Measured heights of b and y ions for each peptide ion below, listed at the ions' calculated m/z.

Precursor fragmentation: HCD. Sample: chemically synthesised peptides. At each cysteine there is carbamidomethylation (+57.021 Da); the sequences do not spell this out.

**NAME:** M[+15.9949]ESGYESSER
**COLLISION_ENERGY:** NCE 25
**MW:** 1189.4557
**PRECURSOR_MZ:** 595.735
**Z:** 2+
(914.385,9999) [y8]
(277.085,6811) [b2]
(827.353,4987) [y7]
(607.268,4616) [y5]
(478.226,4343) [y4]
(364.117,2207) [b3]
(1043.428,1577) [y9]
(770.332,1388) [y6]
(391.194,1294) [y3]
(584.202,1019) [b5]
(421.139,749) [b4]
(175.119,654) [y1]
(713.245,488) [b6]
$$$$

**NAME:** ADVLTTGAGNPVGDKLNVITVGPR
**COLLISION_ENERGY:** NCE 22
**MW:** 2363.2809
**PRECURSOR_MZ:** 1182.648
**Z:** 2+
(329.193,9999) [y3]
(1089.616,7675) [y22++]
(1464.853,6450) [y14]
(1096.684,3757) [y10]
(1268.732,3672) [y12]
(529.309,3425) [y5]
(900.442,3283) [b10]
(983.539,2942) [y20++]
(933.016,2512) [y19++]
(882.492,2411) [y18++]
(1635.918,2202) [y16]
(1040.081,2009) [y21++]
(855.505,1991) [y8]
(642.393,1886) [y6]
(286.140,1781) [b3]
(968.589,1327) [y9]
(786.399,1255) [b9]
(853.981,1241) [y17++]
(500.271,1217) [b5]
(1763.976,1081) [y18]
(729.378,928) [b8]
(272.172,806) [y2]
$$$$

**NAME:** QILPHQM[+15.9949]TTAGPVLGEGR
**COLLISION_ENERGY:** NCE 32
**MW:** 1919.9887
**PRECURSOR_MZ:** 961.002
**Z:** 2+
(783.888,9999) [y15++]
(752.403,3955) [b14++]
(242.150,3540) [b2]
(735.362,3134) [y14++]
(1057.564,2937) [y11]
(1503.799,2700) [b14]
(418.204,2453) [y4]
(956.516,2369) [y10]
(232.140,2331) [y2]
(855.468,2237) [y9]
(1566.769,1980) [y15]
(1332.658,1754) [y13]
(1204.599,1644) [y12]
(840.430,1562) [y16++]
(727.410,1446) [y7]
(531.289,1389) [y5]
(355.234,1294) [b3]
(589.346,878) [b5]
(1469.717,677) [y14]
(175.119,648) [y1]
(1066.535,278) [b9]
(666.832,231) [y13++]
(361.183,218) [y3]
(1390.715,205) [b13]
(864.440,172) [b7]
(452.287,153) [b4]
$$$$

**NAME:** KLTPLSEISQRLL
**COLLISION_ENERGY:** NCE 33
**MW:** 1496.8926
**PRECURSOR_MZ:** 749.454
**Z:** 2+
(1155.673,9999) [y10]
(343.234,4057) [b3]
(945.536,3120) [y8]
(242.186,2710) [b2]
(1256.721,2446) [y11]
(616.378,1800) [y5]
(729.462,1648) [y6]
(578.340,1617) [y10++]
(628.864,1251) [y11++]
(1058.620,1218) [y9]
(858.504,1117) [y7]
(1369.805,708) [y12]
(627.364,436) [b11++]
(529.346,388) [y4]
(401.287,370) [y3]
(553.371,254) [b5]
(683.906,229) [b12++]
(769.445,196) [b7]
(245.186,191) [y2]
(882.529,112) [b8]
(640.403,104) [b6]
(132.102,74) [y1]
(485.284,74) [b9++]
(969.562,65) [b9]
(1097.620,63) [b10]
(529.814,60) [y9++]
(549.314,51) [b10++]
$$$$

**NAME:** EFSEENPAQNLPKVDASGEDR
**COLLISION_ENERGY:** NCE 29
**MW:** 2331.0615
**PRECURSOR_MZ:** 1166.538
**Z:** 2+
(1073.522,9999) [y10]
(634.279,3881) [y6]
(798.902,3811) [y15++]
(1596.798,3442) [y15]
(749.306,3086) [y7]
(1300.649,2600) [y12]
(855.924,2220) [y16++]
(1186.606,1958) [y11]
(175.119,1892) [y1]
(1259.554,1878) [b11]
(848.374,1875) [y8]
(1028.483,1507) [y19++]
(290.146,1189) [y2]
(1698.797,1064) [b15]
(1428.708,1006) [y13]
(1102.017,987) [y20++]
(920.445,911) [y17++]
(736.278,871) [b6]
(1583.770,779) [b14]
(563.242,738) [y5]
(1146.470,687) [b10]
(976.469,682) [y9]
(476.210,639) [y4]
(904.368,604) [b8]
(984.966,535) [y18++]
(1710.841,521) [y16]
(1032.427,463) [b9]
(493.193,456) [b4]
(1499.745,449) [y14]
(1839.883,284) [y17]
(419.188,281) [y3]
$$$$

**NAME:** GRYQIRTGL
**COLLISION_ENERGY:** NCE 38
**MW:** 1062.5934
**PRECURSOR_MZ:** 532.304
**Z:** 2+
(850.478,9999) [y7]
(505.252,5947) [b4]
(687.415,5839) [y6]
(559.356,5546) [y5]
(446.272,4367) [y4]
(387.722,4157) [b6++]
(618.336,3315) [b5]
(189.123,3247) [y2]
(214.130,2866) [b2]
(132.102,2167) [y1]
(377.193,1627) [b3]
(466.757,1509) [b8++]
(290.171,1362) [y3]
(503.793,706) [y8++]
(438.246,595) [b7++]
(253.130,395) [b4++]
(425.743,234) [y7++]
(309.672,220) [b5++]
$$$$